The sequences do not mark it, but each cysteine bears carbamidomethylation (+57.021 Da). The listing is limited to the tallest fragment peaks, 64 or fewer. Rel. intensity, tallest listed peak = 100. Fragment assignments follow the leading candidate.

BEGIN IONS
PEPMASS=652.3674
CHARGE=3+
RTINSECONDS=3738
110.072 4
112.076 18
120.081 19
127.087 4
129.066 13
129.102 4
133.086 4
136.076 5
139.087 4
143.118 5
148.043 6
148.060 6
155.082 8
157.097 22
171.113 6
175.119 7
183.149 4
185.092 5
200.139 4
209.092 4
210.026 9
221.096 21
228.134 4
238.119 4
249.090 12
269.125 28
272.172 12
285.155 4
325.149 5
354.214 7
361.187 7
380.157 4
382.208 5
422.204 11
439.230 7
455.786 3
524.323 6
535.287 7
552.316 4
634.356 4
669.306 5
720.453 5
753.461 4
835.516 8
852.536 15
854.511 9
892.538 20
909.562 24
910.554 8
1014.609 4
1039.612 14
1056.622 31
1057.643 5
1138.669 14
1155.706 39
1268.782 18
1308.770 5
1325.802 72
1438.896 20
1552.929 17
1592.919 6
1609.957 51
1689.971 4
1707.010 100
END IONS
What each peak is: 175.119 = y1 +R, 272.172 = y2 +P, 852.536 = y7, 909.562 = y8 +G, 1056.622 = y9 +F, 1155.706 = y10 +V, 1268.782 = y11 +I, 1325.802 = y12 +G, 1438.896 = y13 +L, 1552.929 = y14 +N, 1609.957 = y15 +G, 1707.010 = y16 +P, 249.090 = b2 +M(+15.99)T, 524.323 = y4-NH3, 835.516 = y7-NH3, 892.538 = y8-NH3, 1039.612 = y9-NH3, 1138.669 = y10-NH3, 1308.770 = y12-NH3, 1592.919 = y15-NH3, 1689.971 = y16-NH3, 185.092 = b2-CH4SO, 669.306 = b7-H2O, 221.096 = a2, 127.087 = int PG-CO, 143.118 = int LG-CO, 155.082 = int PG, 171.113 = int LG, 200.139 = int NL-CO, 228.134 = int NL, 269.125 = int PGN, 285.155 = int GNL, 382.208 = int PGNL, 439.230 = int PGNLG, 552.316 = int PGNLGI, 120.081 = immonium F
Candidate peptides:
1. M(+15.99)TPGNLGIVFGPTLLRPR | very strong
Modified residues: oxidation on M1
Monoisotopic mass: 1954.0822 Da
Precursor mass error: -1.0 ppm
Matched intensity: 76%
Cleavages seen: 12 of 17
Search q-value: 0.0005
Source protein: Rho GTPase-activating protein 45 (Arhgap45, Q3TBD2)
Location: 922-939

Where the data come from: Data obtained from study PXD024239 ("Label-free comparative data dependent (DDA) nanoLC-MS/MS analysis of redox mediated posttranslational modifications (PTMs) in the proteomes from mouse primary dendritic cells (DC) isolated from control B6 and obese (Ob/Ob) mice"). The sample material stems from Mus musculus. Digestion enzyme: trypsin. Which instrument? Q Exactive HF.